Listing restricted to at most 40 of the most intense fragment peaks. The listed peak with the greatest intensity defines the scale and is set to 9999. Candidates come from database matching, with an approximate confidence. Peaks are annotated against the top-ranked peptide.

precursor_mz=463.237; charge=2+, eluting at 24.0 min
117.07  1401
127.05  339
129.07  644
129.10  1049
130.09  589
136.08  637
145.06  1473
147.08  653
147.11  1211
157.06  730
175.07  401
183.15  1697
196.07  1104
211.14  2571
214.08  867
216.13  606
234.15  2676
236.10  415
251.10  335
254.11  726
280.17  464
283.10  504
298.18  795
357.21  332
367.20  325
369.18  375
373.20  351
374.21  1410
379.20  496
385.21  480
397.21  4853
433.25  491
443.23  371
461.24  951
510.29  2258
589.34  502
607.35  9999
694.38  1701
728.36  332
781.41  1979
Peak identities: y1 +K 147.11, y2 +S 234.15, y3 +Y 397.21, y4 +L 510.29, y5 +P 607.35, y6 +S 694.38, y7 +S 781.41, b2 +GS 145.06, y1-H2O 129.10, y1-NH3 130.09, y2-H2O 216.13, y3-H2O 379.20, y5-H2O 589.34, b2-H2O 127.05, b3-H2O 214.08, a2 117.07, SS-CO internal 147.08, SS-H2O internal 157.06, SS internal 175.07, PL-CO internal 183.15, PL internal 211.14, YS internal 251.10, SPL-H2O internal 280.17, SPL internal 298.18, PLY internal 374.21, SSPL internal 385.21, SPLY internal 461.24, imm. Y 136.08
Ranked matches:
  GSSSPLYSK: 0.99
Chemical formula: C40H64N10O15; Intensity explained: 88%; Backbone bonds with an ion: 7 of 8; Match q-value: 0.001; Protein match: Neuron navigator 2 (NAV2, Q8IVL1); Taxon: Homo sapiens; Measured neutral mass: 924.459 Da; Order not shown by the fragments: G1-S2

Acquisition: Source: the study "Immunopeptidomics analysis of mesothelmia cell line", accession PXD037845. Taxonomy: Homo sapiens. The peptides were measured without protease digestion. Acquisition was done on Orbitrap Fusion.